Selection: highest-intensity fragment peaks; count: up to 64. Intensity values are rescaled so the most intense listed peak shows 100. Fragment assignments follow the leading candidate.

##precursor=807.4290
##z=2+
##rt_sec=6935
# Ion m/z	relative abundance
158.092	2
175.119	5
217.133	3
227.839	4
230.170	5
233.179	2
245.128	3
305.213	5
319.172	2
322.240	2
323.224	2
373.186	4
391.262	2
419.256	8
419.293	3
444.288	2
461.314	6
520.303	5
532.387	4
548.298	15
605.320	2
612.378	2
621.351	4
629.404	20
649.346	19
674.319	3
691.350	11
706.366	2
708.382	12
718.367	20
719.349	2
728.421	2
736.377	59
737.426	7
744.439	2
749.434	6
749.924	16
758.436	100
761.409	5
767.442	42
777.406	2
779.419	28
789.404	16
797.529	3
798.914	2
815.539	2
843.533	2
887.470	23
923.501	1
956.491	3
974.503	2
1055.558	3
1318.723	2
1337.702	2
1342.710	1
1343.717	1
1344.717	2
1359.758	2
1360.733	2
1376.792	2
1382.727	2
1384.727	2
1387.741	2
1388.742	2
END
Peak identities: 175.119 = y1 +R, 319.172 = y3 +SG, 691.350 = y6 +PFQ, 887.470 = y8 +PV, 461.314 = b1 +(+304.21)-R, 923.501 = b5, 158.092 = y1-NH3, 674.319 = y6-NH3, 956.491 = y9-H3PO4, 1055.558 = y10-H3PO4, 629.404 = b3-H3PO4, 532.387 = a2, 758.436 = precursor-H3PO4++, 798.914 = precursor-NH3++, 373.186 = internal PFQ, 305.213 = whole tag
Putative peptide: (+304.21)-RVS(+79.97)PVPFQSGR
How sure: 99%
Modifications: a TMTpro tag on the N-terminus and phosphorylation on S3
Elemental formula: C62[13C]7H114N19[15N]2O21P
Calculated mass: 1612.8411 Da
Observed mass: 1612.843 Da

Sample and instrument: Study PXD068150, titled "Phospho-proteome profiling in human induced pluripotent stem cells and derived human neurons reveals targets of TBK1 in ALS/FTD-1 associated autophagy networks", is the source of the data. Sample species: Homo sapiens. Conditions of this sample: method: TMTpro 18-plex, Orbitrap HCD MS2. The sample was digested using trypsin. Peptides were fragmented with HCD.